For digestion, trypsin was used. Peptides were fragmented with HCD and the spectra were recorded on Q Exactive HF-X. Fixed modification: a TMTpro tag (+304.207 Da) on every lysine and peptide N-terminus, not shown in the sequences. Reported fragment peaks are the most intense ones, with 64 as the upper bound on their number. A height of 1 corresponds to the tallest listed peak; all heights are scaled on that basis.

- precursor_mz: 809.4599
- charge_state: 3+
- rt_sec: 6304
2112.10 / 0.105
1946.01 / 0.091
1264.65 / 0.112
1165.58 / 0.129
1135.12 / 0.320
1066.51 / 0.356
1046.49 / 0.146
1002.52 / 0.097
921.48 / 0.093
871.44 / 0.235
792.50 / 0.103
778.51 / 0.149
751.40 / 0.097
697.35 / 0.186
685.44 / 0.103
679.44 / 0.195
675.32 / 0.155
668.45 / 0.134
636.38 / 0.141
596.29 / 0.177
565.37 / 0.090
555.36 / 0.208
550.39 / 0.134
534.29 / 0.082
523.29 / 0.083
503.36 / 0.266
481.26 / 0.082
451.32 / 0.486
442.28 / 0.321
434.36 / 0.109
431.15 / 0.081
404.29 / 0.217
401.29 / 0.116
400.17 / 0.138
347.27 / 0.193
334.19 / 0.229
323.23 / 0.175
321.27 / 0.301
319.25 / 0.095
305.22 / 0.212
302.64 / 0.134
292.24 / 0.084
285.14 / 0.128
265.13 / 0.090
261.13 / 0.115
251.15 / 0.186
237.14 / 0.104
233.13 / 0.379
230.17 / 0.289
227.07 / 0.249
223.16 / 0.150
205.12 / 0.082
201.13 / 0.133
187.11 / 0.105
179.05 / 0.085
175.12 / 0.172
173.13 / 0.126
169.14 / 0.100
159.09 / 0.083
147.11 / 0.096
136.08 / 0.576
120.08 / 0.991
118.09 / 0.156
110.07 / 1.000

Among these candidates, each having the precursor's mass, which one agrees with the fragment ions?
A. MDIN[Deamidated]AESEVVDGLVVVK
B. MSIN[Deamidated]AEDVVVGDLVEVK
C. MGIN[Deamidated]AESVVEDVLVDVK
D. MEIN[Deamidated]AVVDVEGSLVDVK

B. For the b and y ions, the match counts are 3 for A, 10 for B, 3 for C and 2 for D.

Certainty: almost certain
Annotation:
y1	451.32
y2	550.39
y3	679.44
y4	778.51
b2	523.29
b3	636.38
b4	751.40
b7	1066.51
b8	1165.58
b9	1264.65
tag ion	305.22